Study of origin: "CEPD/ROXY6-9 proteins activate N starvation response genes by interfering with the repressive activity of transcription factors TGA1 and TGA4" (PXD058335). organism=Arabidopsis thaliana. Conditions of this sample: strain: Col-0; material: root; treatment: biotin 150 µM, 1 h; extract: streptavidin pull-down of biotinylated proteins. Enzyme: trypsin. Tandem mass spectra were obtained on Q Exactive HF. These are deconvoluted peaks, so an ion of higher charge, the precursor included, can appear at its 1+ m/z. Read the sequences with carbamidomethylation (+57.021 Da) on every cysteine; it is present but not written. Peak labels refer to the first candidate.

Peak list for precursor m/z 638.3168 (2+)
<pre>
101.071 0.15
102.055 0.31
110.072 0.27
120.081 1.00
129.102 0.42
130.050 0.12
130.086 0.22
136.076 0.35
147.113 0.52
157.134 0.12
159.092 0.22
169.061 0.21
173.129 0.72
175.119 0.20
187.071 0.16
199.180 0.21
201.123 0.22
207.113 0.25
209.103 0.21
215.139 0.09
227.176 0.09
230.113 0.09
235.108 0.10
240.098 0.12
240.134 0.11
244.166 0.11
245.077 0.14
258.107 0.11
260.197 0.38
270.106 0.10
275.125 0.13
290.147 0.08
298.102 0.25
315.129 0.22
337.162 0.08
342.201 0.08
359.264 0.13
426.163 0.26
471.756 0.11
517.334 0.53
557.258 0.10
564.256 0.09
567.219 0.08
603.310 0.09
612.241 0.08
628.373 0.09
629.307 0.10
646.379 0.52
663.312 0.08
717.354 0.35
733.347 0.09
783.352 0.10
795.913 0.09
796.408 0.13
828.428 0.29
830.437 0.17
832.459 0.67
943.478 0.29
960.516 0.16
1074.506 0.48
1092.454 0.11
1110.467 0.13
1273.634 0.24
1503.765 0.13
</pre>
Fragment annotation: imm. Q (101.071) | a1 (102.055) | y1-H2O (129.102) | y1-NH3 (130.086) | y1 (147.113) | imm. W (159.092) | b2-H2O (169.061) | b2 (187.071) | y2 (260.197) | b3-H2O (298.102) | internal GEQ (315.129) | y3 (359.264) | b4-H2O (426.163) | y8-H2O++ (471.756) | y5 (517.334) | b5-H2O (612.241) | p-H2O++ (629.307) | y6 (646.379) | y7 (832.459) | y8 (960.516)
Assignment: EGEQWEGTVLK
Estimated probability: 99%
Modified residues: none; Elemental formula: C56H86N14O20; Mass error: +3.7 ppm; Bond coverage: 8 of 10; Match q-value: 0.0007; Protein match: Protein transport protein SEC13 homolog A (SEC13A, Q9SRI1); Measured neutral mass: 1274.619 Da; Order taken from the database: E1-G2, G7-T8